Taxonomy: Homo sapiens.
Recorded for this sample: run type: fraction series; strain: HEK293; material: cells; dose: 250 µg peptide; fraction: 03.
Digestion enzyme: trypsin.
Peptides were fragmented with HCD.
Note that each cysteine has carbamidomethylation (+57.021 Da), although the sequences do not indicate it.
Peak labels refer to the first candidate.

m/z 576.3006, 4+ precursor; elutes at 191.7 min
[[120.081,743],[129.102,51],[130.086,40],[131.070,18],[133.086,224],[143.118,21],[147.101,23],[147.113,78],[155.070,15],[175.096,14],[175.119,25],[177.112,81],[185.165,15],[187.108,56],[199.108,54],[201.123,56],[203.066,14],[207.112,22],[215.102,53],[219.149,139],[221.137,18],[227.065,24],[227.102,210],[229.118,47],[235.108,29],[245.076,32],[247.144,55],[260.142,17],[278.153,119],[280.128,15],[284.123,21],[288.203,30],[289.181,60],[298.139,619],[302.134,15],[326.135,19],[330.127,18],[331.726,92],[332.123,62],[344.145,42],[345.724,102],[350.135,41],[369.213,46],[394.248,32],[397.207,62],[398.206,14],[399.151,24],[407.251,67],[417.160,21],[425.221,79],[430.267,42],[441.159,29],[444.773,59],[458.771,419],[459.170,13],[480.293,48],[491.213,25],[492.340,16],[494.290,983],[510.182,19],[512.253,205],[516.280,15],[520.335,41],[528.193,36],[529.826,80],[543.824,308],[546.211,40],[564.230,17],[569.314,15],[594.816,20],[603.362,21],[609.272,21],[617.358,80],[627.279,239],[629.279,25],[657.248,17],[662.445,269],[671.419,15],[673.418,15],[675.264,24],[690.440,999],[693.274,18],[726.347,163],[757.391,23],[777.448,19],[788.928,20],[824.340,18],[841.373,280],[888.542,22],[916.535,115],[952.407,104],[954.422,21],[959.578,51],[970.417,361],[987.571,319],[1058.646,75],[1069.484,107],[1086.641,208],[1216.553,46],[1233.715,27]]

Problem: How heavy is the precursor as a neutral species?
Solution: A neutral mass of 2301.173 Da follows from (m/z − 1.00728) × 4.

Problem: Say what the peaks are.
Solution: 690.44 [b6]; 494.29 [b9²⁺]; 120.08 [immonium F]; 298.14 [internal PEA]; 458.77 [b8²⁺]; 970.42 [y8]; 987.57 [b9]; 543.82 [b10²⁺]; 841.37 [y7]; 662.45 [a6]; 627.28 [y5]; 227.10 [internal PE]; 1086.64 [b10]; 512.25 [y4]; 726.35 [y6]; 219.15 [internal VF-CO]; 278.15 [y2]; 916.54 [b8]; 1069.48 [y9]; 952.41 [y8-H2O]; 345.72 [b6²⁺]; 617.36 [b11²⁺]; 425.22 [y3]; 147.11 [y1]; 1058.65 [a10]; 407.25 [b3]; 332.12 [internal DSF-H2O]; 397.21 [internal GIPE]; 289.18 [b5²⁺]; 201.12 [internal VE-CO]; 187.11 [internal DV-CO]; 247.14 [internal VF]; 199.11 [internal PE-CO]; 215.10 [internal DV]; 959.58 [a9]; 129.10 [y1-H2O]; 229.12 [internal VE]; 1216.55 [y10]; 344.15 [internal VED]; 520.34 [b4]; 350.14 [internal DSF]; 130.09 [y1-NH3]; 245.08 [internal ED]; 394.25 [b7²⁺]; 235.11 [internal SF]; 1233.72 [b11]; 491.21 [internal FVED]; 227.07 [internal ED-H2O]; 207.11 [internal SF-CO]; 888.54 [a8]; 417.16 [internal DVDS]; 609.27 [y5-H2O]; 284.12 [internal VDS-H2O]; 788.93 [b14²⁺]; 326.14 [internal VED-H2O]; 330.13 [internal DVD]; 260.14 [y2-H2O]; 492.34 [a4]; 302.13 [internal VDS]; 673.42 [b6-NH3]; 280.13 [internal PEA-H2O]; 203.07 [internal DS]; 459.17 [internal EDVD]

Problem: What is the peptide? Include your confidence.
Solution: RLHLGIPEAVFVEDVDSFMK
Certainty: 99%
Runners-up: none found

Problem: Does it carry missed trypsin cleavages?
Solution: 1: after R1.

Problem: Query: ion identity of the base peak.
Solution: m/z 690.440 is identified as b6, representing the first 6 residues (RLHLGI), charge 1+.

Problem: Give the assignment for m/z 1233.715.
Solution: Ion b11 is the peak at m/z 1233.715: the first 11 residues (RLHLGIPEAVF), charge 1+.